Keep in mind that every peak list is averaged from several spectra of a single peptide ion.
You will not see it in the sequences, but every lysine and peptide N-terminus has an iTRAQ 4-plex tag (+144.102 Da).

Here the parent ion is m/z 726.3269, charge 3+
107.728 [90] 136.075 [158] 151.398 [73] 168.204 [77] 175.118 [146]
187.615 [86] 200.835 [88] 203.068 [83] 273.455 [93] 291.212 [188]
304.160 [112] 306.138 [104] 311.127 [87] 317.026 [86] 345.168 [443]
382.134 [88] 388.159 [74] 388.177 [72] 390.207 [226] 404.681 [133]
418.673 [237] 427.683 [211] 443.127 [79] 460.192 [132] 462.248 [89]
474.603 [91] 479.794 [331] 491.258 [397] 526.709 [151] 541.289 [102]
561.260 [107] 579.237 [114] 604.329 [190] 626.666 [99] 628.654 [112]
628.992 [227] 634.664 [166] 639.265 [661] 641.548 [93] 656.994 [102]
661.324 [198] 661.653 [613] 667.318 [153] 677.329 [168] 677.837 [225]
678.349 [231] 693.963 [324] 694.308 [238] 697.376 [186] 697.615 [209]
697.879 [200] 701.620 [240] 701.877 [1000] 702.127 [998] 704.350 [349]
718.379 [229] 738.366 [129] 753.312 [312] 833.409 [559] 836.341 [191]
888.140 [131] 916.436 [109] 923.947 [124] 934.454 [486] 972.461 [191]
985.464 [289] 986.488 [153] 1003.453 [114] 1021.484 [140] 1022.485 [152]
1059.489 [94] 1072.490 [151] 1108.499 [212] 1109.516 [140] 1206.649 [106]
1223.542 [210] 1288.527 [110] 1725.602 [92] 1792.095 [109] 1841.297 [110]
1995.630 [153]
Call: S(+79.97)MPVNTTDSSTNNITTNR 0.99
Mods: phosphorylation on S1; Calculated mass: 2175.9589 Da; Share of listed intensity explained: 21%; Bonds covered: 7 of 17
Assigned peaks:
175.118,y1
390.207,y3
491.258,y4
604.329,y5
718.379,y6
639.265,b4
753.312,b5
916.436,y8-NH3
1003.453,y9-NH3
345.168,b2-H3PO4
541.289,b4-H3PO4
836.341,b6-H2O
972.461,b8-H3PO4
1059.489,b9-H3PO4

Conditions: The specimen is from Plasmodium falciparum. For these spectra the fragmentation method was HCD.